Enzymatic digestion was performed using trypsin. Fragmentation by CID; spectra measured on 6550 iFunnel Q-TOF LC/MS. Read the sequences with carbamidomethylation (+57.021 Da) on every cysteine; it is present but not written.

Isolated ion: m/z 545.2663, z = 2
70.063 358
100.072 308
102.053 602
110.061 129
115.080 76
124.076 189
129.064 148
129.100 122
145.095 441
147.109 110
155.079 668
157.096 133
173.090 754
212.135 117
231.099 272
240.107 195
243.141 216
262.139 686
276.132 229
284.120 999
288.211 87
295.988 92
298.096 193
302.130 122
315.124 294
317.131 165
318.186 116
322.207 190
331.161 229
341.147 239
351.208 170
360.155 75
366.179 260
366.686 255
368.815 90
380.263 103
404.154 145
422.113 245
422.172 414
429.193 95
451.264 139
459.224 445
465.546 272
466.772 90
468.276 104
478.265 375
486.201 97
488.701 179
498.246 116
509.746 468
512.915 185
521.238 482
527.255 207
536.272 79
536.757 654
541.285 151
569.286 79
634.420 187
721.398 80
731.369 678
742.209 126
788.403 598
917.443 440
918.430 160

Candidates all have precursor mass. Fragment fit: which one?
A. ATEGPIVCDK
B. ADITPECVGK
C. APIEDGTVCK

Option A, ATEGPIVCDK.

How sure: 0.99
Ions assigned: 70.06 P immonium, 145.10 a2, 155.08 b2-H2O, 173.09 b2, 231.10 internal TE, 262.14 y2, 284.12 b3-H2O, 302.13 b3, 341.15 b4-H2O, 404.15 y3-H2O, 422.17 y3, 459.22 y8²⁺, 509.75 y9²⁺, 521.24 y4, 536.76 p-NH3²⁺, 569.29 b6, 731.37 y6, 788.40 y7, 917.44 y8